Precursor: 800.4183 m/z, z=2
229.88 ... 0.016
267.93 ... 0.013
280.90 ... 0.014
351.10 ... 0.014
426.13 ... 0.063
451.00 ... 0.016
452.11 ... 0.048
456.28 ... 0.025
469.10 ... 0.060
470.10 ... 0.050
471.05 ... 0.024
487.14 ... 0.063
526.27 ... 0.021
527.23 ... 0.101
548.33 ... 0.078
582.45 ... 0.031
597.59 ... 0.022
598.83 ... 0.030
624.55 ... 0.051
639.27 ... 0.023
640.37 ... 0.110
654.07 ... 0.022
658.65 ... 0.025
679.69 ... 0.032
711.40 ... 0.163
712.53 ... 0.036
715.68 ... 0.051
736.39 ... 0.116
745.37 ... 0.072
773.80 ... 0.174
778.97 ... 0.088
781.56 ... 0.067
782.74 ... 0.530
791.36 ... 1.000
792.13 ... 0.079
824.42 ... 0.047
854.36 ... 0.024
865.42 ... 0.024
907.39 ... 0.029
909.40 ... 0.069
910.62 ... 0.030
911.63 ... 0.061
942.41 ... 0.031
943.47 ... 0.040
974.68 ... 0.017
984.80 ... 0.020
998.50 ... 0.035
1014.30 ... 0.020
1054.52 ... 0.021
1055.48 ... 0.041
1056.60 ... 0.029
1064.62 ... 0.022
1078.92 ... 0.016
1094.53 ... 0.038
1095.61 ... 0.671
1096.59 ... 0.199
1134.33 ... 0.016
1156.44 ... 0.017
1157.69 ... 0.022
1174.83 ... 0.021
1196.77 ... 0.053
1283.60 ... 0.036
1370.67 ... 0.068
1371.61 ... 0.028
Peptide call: QTSSTPSSLALTSASR[Label:13C(6)]
Estimated probability: 99%
Modifications: a heavy SILAC label on R16
Monoisotopic mass: 1598.8207 Da
Cleavages seen: 12 of 15
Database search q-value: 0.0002
Protein: Centrosomal protein of 170 kDa (CEP170, Q5SW79)
Location: 859-874
Species: Homo sapiens
Order not shown by the fragments: S13-R16
Peak annotations: 791.36 [p-H2O++] | 1095.61 [y(11)+] | 1096.59 [y(11)+ M+1] | 711.40 [y(7)+] | 736.39 [y(15)++] | 640.37 [y(6)+] | 527.23 [y(5)+] | 548.33 [y(11)++] | 1370.67 [y(14)+] | 487.14 [b(5)-H2O+] | 426.13 [y(4)+] | 911.63 [y(9)+] | 1196.77 [y(12)+] | 824.42 [y(8)+] | 1055.48 [b(11)-H2O+] | 943.47 [b(10)-NH3+] | 1283.60 [y(13)+] | 712.53 [y(7)+ M+1] | 998.50 [y(10)+] | 942.41 [b(10)-H2O+] | 598.83 [y(12)++] | 1371.61 [y(14)+ M+1] | 456.28 [y(9)++] | 1157.69 [b(12)-NH3+]

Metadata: The specimen is from Homo sapiens. Affinity purification of GFP-tagged H/ACA RNP proteins (NAF1, NHP2, GAR1) from inducible HEK293 cells with SILAC labelling against control cells without the tagged protein. The aim is to map the interactome and the assembly intermediates of box H/ACA RNPs. Recorded for this sample: strain: Flp-In T-REx 293; material: cells; time: 3 h induction. Digestion was done with trypsin. Acquisition was done on LTQ Orbitrap Elite. Fragment tolerance: 0.5 m/z.